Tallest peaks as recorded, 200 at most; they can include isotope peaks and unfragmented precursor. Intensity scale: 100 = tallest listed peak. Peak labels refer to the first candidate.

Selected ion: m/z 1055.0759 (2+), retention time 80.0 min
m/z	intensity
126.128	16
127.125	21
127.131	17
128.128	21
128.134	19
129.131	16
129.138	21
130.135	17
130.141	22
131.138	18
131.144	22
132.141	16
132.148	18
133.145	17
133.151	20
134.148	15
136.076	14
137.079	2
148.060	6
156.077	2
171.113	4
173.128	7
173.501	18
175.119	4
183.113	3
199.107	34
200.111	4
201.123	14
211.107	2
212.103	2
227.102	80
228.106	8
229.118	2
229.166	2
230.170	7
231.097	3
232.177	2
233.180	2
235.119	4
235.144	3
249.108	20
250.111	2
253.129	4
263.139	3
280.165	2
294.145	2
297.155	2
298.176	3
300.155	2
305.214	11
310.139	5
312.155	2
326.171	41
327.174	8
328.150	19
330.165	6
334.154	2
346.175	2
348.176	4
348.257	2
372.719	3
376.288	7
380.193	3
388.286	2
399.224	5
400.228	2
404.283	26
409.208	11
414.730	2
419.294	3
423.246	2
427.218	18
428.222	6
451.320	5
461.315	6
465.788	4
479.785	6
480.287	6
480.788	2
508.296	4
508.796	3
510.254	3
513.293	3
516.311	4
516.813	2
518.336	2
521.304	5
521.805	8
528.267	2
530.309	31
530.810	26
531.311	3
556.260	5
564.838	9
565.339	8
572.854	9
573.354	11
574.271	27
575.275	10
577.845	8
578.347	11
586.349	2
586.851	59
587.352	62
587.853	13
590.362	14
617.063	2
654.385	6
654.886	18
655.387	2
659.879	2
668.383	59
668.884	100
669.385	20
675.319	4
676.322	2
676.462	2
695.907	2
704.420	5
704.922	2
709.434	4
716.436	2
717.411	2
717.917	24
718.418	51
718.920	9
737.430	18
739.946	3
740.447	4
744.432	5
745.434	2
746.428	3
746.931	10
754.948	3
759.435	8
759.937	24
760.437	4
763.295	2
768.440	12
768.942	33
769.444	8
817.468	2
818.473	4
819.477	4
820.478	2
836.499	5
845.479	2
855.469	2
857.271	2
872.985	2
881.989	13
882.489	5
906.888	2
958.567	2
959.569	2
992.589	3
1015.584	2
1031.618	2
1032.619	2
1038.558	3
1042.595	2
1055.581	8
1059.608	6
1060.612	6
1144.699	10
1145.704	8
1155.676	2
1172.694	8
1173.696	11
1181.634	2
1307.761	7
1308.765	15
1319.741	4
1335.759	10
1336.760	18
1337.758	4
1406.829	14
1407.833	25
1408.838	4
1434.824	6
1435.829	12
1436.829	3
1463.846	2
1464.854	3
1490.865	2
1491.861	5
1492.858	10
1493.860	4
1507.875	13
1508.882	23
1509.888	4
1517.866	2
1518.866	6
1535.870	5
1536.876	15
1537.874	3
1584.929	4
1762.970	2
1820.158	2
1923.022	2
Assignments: 148.060 y1, 249.108 y2, 348.176 y3, 574.271 y5, 675.319 y6, 461.315 b1, 518.336 b2, 744.432 b4, 845.479 b5, 958.567 b6, 1059.608 b7, 1172.694 b8, 586.851 b8^2, 1335.759 b9, 668.383 b9^2, 1434.824 b10, 717.917 b10^2, 1535.870 b11, 768.440 b11^2, 231.097 y2-H2O, 330.165 y3-H2O, 556.260 y5-H2O, 1155.676 b8-NH3, 577.845 b8-H2O^2, 1517.866 b11-H2O, 759.435 b11-H2O^2, 716.436 a4, 1031.618 a7, 1144.699 a8, 1307.761 a9, 1406.829 a10, 1507.875 a11, 280.165 internal-VTP-H2O, 298.176 internal-VTP, 310.139 internal-PET-H2O, 326.171 internal-PEV, 328.150 internal-PET, 427.218 internal-VTPE, 136.076 Y immonium, 305.214 cleaved tag, 126.128 reporter ion, 127.125 reporter ion, 127.131 reporter ion, 128.128 reporter ion, 128.134 reporter ion, 129.131 reporter ion, 129.138 reporter ion, 130.135 reporter ion, 130.141 reporter ion, 131.138 reporter ion, 131.144 reporter ion, 132.141 reporter ion, 132.148 reporter ion, 133.145 reporter ion, 133.151 reporter ion, 134.148 reporter ion, 137.079 Y immonium M+1, 250.111 y2 M+1, 327.174 internal-PEV M+1, 428.222 internal-VTPE M+1, 575.275 y5 M+1, 578.347 b8-H2O^2 M+1, 587.352 b8^2 M+1, 587.853 b8^2 M+2, 676.322 y6 M+1, 745.434 b4 M+1, 959.569 b6 M+1, 1032.619 a7 M+1, 1060.612 b7 M+1, 1145.704 a8 M+1, 1173.696 b8 M+1, 1508.882 a11 M+1, 1509.888 a11 M+2
Call: [TMTpro]-RGPETLTLYVTPEVTE (high, 99%)
Mass error: +2.2 ppm | Explained intensity: 48% | From protein: Serine protease HTRA2, mitochondrial (Htra2, F7FLZ6) | Residues: 443-458 | Observed mass: 2108.137 Da | Stretches of unproven order: P3-E4, P12-E13

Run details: Sample organism: Rattus norvegicus. Proteolysis was carried out with trypsin. Instrument: Orbitrap Fusion, HCD.